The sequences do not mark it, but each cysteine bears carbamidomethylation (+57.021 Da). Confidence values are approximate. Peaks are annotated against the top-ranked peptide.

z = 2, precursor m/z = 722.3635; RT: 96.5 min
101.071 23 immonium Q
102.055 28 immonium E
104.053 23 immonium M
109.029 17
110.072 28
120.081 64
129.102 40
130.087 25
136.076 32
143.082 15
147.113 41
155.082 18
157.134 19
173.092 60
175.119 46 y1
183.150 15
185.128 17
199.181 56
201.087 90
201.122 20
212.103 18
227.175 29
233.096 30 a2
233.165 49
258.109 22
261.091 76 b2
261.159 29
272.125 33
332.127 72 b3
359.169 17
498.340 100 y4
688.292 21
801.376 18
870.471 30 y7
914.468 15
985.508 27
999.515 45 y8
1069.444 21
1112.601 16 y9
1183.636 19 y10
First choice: MEALEQEDPIIR
Posterior probability: 99%
Modified residues: none
Theoretical neutral mass: 1442.7075 Da
Share of listed intensity explained: 37%
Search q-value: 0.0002
Protein's organism: Caenorhabditis elegans
Precursor neutral mass: 1442.712 Da

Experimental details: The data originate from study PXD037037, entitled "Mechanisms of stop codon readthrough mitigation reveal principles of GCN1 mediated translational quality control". The study covers Caenorhabditis elegans and Homo sapiens. The proteins had been digested by trypsin. How were the spectra acquired? On Q Exactive HF, using HCD.